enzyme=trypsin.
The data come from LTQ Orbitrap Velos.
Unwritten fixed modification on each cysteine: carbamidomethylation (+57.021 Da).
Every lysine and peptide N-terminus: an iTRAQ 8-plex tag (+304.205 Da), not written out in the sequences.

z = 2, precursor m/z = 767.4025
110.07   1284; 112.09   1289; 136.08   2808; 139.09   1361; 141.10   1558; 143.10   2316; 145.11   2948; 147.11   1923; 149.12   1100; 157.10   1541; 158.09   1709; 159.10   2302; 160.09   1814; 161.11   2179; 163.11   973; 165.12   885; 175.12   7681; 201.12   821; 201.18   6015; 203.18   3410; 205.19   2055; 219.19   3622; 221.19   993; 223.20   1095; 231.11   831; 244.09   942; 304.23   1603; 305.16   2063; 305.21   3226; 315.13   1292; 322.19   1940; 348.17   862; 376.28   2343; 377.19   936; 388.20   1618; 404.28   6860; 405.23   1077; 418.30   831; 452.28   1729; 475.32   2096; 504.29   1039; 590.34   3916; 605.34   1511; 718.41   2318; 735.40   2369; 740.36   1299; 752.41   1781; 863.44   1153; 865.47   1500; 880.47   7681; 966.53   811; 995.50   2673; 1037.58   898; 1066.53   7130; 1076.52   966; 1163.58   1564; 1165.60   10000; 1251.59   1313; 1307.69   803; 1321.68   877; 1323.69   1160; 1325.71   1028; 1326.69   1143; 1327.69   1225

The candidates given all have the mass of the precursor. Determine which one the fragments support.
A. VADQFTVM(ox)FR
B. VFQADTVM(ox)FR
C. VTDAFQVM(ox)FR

It is A, VADQFTVM(ox)FR. b and y ions matched: 8 for A, 5 for B and 4 for C.

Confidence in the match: high
Peaks accounted for: Imm-R-NH3 (112.09), y1-NH3 (158.09), y1 (175.12), y2-NH3 (305.16), internal ADQ (315.13), y2 (322.19), a1 (376.28), b1 (404.28), b2 (475.32), y4-CH4SO (504.29), b3 (590.34), y5-CH4SO (605.34), b4 (718.41), precursor-CH4SO++ (735.40), y6-CH4SO (752.41), b5 (865.47), y7-CH4SO (880.47), b6 (966.53), y8-CH4SO (995.50), y9-CH4SO (1066.53)